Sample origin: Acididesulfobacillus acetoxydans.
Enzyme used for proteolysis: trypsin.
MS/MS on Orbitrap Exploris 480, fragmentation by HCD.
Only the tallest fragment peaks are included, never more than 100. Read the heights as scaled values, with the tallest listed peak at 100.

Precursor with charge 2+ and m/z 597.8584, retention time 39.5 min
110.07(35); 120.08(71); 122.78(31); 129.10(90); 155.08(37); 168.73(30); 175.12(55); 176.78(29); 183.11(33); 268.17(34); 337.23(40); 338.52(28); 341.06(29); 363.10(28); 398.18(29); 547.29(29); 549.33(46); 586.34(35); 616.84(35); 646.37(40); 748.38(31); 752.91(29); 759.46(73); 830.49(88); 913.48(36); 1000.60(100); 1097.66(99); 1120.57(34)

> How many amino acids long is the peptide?
12 residues long.

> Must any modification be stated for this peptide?
Negative.

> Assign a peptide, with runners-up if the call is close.
PPGLAIVAFGPR (prob. 99%)

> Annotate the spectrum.
120.08 immonium F, 155.08 int PG, 175.12 y1, 268.17 int PGL, 549.33 y11 2+, 646.37 y6, 759.46 y7, 830.49 y8, 1000.60 y10, 1097.66 y11

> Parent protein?
2-aminoethylphosphonate-pyruvate transaminase (DEACI_1643, A0A8S0X4Q4), residues 201 to 212.